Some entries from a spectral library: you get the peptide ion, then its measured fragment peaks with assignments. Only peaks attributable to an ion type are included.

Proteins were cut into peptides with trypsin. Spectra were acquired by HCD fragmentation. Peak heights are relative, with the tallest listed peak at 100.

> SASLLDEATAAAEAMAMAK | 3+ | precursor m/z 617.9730
102.055 24 immonium E
104.053 23 immonium M
115.087 16 int(AA-CO)
129.102 14 y1-H2O
131.082 100 a2
143.082 15 int(AA)
145.097 17 int(AT-CO)
147.113 19 y1
159.077 73 b2
173.092 29 int(AT)
201.087 25 int(EA)
201.124 31 y2-NH3
203.085 12 int(AM)
218.150 33 y2
228.098 30 b3-H2O
229.118 15 int(LD)
245.077 15 int(DE)
246.109 32 b3
272.124 16 int(AAE)
274.122 19 int(AMA)
316.114 16 int(DEA)
341.182 23 b4-H2O
349.191 25 y3
420.228 39 y4
551.268 32 y5
622.306 65 y6
751.346 54 y7
822.385 65 y8
893.421 48 y9
964.461 24 y10
1065.508 17 y11
Estimated probability: 90%

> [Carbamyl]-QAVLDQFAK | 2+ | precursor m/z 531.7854
101.071 40 immonium Q
120.081 11 immonium F
129.102 13 y1-H2O
130.087 9 y1-NH3
144.077 40 a1
147.113 16 y1
172.072 96 b1
218.150 23 y2
226.082 32 b2-NH3
243.109 82 b2
244.093 22 int(DQ)
325.151 9 b3-NH3
342.177 7 b3
357.177 29 int(LDQ)
365.219 34 y3
391.161 12 int(DQF)
462.201 9 int(DQFA)
475.266 8 y4-H2O
476.251 29 y4-NH3
493.277 29 y4
504.244 7 int(LDQF)
608.304 47 y5
721.388 100 y6
820.456 28 y7
891.495 42 y8
Estimated probability: 85%

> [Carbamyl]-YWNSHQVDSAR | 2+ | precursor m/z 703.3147
101.071 13 immonium Q
110.071 25 immonium H
136.076 27 immonium Y
158.093 26 y1-NH3
159.092 100 immonium W
175.119 36 y1
179.082 29 a1
301.129 12 int(WN)
333.189 65 y3
393.156 11 b2
406.705 27 y7^2
448.215 29 y4
450.221 19 y8^2
507.241 34 y9^2
547.285 39 y5
591.769 40 y10-NH3^2
600.282 38 y10^2
658.318 13 y6-NH3
675.342 74 y6
694.804 24 parent-NH3^2
812.402 58 y7
899.434 75 y8
996.447 14 y9-NH3
1013.478 94 y9
1199.553 10 y10
Estimated probability: 90%

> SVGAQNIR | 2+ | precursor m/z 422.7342
101.071 6 immonium Q
129.066 4 int(GA)
129.102 12 int(VG-CO)
157.097 3 int(VG)
159.113 100 a2
175.119 8 y1
187.108 13 b2
244.130 4 b3
371.168 4 int(GAQN)
385.221 3 y3-NH3
402.247 4 y3
513.280 3 y4-NH3
530.304 8 y4
601.343 6 y5
641.339 3 y6-NH3
658.363 96 y6
Estimated probability: 90%